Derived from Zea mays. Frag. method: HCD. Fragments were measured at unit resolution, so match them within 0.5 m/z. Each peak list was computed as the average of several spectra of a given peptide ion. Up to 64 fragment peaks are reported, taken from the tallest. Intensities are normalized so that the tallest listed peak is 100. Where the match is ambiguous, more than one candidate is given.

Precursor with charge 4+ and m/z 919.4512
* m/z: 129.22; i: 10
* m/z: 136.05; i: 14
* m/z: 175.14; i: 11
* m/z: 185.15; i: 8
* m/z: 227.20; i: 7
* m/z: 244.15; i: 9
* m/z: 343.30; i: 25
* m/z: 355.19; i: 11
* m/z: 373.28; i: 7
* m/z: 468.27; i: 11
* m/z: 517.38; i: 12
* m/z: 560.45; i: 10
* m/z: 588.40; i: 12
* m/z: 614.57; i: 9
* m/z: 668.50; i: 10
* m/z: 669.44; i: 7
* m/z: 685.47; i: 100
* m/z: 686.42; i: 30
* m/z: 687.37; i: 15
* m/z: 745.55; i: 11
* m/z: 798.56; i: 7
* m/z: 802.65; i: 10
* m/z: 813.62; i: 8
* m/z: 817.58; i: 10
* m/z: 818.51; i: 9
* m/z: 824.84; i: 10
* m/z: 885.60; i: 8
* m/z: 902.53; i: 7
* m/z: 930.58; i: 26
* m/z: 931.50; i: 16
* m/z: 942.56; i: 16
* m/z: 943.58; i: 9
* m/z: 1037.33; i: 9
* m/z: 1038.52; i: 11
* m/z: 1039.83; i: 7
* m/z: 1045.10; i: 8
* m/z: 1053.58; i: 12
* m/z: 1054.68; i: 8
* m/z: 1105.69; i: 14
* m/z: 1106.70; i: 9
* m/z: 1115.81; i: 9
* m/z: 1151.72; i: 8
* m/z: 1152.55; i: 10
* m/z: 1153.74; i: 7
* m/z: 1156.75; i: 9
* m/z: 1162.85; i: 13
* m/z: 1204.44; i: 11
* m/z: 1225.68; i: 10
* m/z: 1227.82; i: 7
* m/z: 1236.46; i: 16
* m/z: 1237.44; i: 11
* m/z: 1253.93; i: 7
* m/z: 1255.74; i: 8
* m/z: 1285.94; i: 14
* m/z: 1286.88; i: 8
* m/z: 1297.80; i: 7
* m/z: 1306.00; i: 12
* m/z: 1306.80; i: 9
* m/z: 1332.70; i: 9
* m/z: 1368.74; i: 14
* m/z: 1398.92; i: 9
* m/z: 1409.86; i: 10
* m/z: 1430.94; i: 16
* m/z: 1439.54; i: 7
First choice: FDLGRVELPEAM[Oxidation]DILEIDHNM[Oxidation]VYGSIPAAAAER, very strong, 99%
Monoisotopic mass: 3673.7756 Da; Matched intensity: 53%; Bonds covered: 15 of 32
Identified fragments:
- 685.47: y7
- 686.42: y7 isotope
- 930.58: b8
- 343.30: y7 2+
- 942.56: y10
- 931.50: b8 isotope
- 1236.46: b21 2+
- 1105.69: y11 or b19 2+
- 136.05: imm. Y
- 1285.94: b22 2+
- 1162.85: b20 2+
- 517.38: y5
- 588.40: y6
- 175.14: y1
- 745.55: b13 2+
- 817.58: b7
- 668.50: y7-NH3
- 1156.75: b10
- 1037.33: b18 2+ or y19 2+
- 943.58: y10 isotope
- 614.57: b11 2+
- 885.60: y9
- 798.56: y8
- 902.53: a8
- 1439.54: b25 2+